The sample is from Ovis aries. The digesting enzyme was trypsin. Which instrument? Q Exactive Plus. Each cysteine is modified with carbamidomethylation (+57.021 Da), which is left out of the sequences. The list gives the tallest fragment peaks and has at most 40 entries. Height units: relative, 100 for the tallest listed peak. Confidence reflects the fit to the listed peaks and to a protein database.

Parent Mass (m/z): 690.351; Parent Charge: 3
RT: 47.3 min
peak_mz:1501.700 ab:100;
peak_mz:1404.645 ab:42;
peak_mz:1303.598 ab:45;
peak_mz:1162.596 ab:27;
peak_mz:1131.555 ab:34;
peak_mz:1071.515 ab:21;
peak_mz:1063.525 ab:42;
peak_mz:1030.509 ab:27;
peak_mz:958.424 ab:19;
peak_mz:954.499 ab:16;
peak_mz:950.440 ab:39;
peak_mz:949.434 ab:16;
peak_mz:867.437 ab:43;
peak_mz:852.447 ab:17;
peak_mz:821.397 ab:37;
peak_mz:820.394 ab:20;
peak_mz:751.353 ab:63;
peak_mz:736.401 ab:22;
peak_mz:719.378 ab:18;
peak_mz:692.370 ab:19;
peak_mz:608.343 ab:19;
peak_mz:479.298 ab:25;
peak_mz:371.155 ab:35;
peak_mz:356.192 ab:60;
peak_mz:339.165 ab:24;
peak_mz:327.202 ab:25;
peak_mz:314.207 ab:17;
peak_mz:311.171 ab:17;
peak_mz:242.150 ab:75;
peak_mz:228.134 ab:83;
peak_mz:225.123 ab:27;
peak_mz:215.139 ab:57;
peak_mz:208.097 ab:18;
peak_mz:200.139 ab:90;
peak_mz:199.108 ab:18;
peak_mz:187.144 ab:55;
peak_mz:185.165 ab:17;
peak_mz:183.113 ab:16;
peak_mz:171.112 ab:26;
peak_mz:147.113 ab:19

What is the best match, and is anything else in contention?
1. LQNIVPTGDTYMQEGFKK | 0.99

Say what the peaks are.
147.113 [y1]; 479.298 [y4]; 608.343 [y5]; 736.401 [y6]; 867.437 [y7]; 1030.509 [y8]; 1131.555 [y9]; 1303.598 [y11]; 1404.645 [y12]; 1501.700 [y13]; 751.353 [y13(2+)]; 242.150 [b2]; 356.192 [b3]; 719.378 [y6-NH3]; 225.123 [b2-NH3]; 339.165 [b3-NH3]; 171.112 [int. PT-CO]; 199.108 [int. PT]; 200.139 [int. NI-CO]; 228.134 [int. NI]; 327.202 [int. NIV]; 371.155 [int. PTGD]

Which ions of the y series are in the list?
y1, y4, y5, y6, y7, y8, y9, y11, y12 and y13.

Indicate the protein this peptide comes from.
Annexin (JEQ12_013049, A0A835ZK79), residues 152 to 169 (not unique: other genes encoding it, 1).

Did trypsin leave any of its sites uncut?
Missed cleavages: 1; C-terminal to K17.

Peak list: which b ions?
b2 and b3.